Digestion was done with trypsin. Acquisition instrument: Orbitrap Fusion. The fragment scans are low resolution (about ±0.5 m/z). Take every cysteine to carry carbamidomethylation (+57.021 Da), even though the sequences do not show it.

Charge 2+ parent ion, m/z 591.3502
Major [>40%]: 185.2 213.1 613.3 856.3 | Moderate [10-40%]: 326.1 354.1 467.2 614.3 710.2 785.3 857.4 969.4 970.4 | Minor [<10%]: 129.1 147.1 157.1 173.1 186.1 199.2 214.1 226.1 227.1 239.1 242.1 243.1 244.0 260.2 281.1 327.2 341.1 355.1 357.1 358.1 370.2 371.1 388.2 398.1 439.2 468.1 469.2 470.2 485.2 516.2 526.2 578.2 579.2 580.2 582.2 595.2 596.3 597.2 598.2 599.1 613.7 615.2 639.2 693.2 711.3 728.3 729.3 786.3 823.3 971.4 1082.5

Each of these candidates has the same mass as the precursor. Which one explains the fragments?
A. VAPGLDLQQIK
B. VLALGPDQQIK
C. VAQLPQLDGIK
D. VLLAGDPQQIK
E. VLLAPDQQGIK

D, VLLAGDPQQIK. Compare the matched b and y ions: 6 for A, 10 for B, 3 for C, 13 for D and 9 for E.

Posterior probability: 99%
Fragment matches: y1 (147.1), a2 (185.2), b2 (213.1), y2-18 (242.1), y2 (260.2), b3 (326.1), y3-18 (370.2), y3-17 (371.1), y3 (388.2), y9(2+) (485.2), y4 (516.2), y5-18 (595.2), y5-17 (596.3), y5 (613.3), y6-18 (710.2), y6 (728.3), y6 13C (729.3), y7 (785.3), y7 13C (786.3), y8 (856.3), y8 13C (857.4), y9 (969.4), y9 13C (970.4), y10 (1082.5)